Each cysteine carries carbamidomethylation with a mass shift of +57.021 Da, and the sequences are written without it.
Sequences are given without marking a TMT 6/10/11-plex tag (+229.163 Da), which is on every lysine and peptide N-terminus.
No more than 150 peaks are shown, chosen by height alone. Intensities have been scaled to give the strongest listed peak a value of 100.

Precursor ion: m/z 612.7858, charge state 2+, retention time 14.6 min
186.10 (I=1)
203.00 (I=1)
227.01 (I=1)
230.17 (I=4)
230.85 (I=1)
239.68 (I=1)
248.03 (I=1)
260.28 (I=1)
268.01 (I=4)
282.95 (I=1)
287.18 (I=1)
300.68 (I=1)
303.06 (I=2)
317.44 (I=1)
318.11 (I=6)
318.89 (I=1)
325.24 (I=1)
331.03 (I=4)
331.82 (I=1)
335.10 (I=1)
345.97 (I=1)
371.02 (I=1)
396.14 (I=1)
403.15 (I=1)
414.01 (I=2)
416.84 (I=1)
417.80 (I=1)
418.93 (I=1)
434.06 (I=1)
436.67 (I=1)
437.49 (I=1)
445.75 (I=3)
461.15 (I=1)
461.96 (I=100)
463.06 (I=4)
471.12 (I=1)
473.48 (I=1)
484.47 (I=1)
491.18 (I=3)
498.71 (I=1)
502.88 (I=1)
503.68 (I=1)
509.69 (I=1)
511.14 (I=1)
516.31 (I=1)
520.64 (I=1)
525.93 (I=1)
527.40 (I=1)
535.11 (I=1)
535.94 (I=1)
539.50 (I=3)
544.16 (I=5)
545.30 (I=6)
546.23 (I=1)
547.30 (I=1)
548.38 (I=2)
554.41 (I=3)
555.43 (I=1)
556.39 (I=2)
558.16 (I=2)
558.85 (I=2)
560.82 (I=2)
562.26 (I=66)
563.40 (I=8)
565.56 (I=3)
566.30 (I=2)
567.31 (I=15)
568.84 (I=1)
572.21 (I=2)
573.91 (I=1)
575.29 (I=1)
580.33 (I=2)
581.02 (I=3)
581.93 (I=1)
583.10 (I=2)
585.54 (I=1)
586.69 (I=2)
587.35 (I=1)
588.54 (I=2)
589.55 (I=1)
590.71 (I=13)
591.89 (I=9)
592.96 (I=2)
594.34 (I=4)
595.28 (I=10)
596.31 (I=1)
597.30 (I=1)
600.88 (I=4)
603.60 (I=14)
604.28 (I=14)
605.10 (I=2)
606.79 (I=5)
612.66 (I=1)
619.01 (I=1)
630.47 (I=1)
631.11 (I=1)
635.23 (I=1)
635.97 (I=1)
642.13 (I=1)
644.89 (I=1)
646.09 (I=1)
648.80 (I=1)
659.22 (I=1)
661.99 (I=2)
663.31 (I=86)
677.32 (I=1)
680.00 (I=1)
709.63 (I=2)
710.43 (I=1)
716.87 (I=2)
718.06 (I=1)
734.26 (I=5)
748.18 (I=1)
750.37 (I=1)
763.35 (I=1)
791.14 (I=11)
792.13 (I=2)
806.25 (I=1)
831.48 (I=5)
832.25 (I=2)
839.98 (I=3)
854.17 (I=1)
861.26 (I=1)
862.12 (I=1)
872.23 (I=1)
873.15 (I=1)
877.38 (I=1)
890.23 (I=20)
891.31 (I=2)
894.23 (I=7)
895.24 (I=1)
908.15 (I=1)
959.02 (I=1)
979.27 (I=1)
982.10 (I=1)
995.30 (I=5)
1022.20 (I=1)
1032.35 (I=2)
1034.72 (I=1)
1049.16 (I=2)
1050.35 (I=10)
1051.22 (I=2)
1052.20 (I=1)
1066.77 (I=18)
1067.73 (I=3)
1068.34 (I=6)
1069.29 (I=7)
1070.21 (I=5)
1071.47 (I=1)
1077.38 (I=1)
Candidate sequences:
1) TCGDQVCR, confident
Mods: only the fixed ones
Chemical formula: C44[13C]4H82N15[15N]O17S2
Monoisotopic mass: 1223.5590 Da
Intensity explained: 41%
Bonds covered: 7 of 7
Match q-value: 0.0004
Protein match: Retinol-binding protein 2 (Rbp2, Q08652)
Location: 121-128
Termini: one end was not made by the enzyme
Order not fixed by the main ion series: none
Marked peaks: 318.11 [y2-NH3] | 331.03 [b1] | 491.18 [b2] | 544.16 [y4-H2O] | 545.30 [y4-NH3] | 546.23 [y4-NH3 M+1] | 548.38 [b3] | 562.26 [y4] | 563.40 [y4 M+1] | 603.60 [parent-H2O 2+] | 663.31 [b4] | 734.26 [y6] | 791.14 [b5] | 792.13 [b5 M+1] | 890.23 [b6] | 891.31 [b6 M+1] | 894.23 [y7] | 895.24 [y7 M+1] | 1050.35 [b7] | 1051.22 [b7 M+1]

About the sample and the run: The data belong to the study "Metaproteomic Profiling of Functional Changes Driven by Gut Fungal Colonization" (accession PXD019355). Sampled organism(s): Mus musculus. Gnotobiotic mice were colonized with a bacterial consortium, a fungal consortium, both, or kept germ-free to study how gut fungi change the host proteome. Jejunal tissue was analysed with TMT 6-plex labelling, with several samples mixed in each run. Sample details: material: jejunal tissue. Protein digestion was performed with trypsin. For these measurements the instrument was Orbitrap Fusion Lumos and fragmentation was done by CID. Expect fragment mass errors of up to 0.5 m/z.